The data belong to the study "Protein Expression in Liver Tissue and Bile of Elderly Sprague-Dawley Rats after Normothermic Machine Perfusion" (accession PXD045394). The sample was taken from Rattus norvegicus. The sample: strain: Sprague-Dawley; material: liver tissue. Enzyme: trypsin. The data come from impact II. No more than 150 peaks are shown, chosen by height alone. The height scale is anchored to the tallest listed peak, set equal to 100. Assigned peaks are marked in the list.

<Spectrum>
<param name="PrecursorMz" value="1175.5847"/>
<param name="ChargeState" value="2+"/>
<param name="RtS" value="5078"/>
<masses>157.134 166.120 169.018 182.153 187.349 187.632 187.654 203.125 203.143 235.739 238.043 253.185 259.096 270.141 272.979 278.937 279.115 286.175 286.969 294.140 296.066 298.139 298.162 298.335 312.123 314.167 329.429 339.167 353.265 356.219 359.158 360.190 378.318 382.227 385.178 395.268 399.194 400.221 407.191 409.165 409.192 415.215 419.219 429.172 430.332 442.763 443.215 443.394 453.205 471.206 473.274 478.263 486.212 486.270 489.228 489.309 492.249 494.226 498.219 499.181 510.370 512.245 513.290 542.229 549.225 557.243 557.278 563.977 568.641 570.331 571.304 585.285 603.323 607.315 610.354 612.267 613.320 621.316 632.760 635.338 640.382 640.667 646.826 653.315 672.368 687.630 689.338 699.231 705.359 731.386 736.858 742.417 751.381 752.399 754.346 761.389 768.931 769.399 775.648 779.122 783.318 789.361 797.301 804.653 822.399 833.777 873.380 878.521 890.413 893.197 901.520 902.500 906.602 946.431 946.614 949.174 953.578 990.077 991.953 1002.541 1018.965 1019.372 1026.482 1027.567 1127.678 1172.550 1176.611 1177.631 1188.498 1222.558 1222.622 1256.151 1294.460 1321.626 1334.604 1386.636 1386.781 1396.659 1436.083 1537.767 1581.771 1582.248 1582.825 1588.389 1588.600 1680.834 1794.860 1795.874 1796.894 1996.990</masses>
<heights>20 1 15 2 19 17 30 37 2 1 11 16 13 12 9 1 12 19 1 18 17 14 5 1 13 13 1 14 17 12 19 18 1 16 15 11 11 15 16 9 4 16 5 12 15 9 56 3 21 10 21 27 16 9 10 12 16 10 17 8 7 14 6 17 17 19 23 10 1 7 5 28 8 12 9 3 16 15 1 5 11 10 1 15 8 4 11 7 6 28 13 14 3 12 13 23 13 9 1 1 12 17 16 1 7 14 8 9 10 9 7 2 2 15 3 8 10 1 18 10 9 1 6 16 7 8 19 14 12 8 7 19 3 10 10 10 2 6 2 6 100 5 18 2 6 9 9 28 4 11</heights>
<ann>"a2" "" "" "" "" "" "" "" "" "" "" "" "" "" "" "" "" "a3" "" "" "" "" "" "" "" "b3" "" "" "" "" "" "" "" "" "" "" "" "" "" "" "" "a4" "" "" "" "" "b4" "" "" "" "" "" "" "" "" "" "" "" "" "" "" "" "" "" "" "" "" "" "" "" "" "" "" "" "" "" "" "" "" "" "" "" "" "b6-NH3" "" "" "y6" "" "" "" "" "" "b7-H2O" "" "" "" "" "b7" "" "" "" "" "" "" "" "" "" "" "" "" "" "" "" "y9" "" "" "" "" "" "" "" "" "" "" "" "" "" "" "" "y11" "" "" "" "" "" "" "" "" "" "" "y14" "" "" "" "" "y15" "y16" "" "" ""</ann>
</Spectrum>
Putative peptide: LAEELNVPVYLYGEAAQMPSR (prob. 90%)
PTMs: none
Monoisotopic mass: 2349.1675 Da
Precursor mass error: -5.4 ppm
Explained intensity: 17%
Cleavages seen: 8 of 20
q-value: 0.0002
Organism: Rattus norvegicus
Observed mass: 2349.155 Da
Residues the ladder does not order: L1-E3, P8-Y10, L11-Y12, G13-A15, A16-R21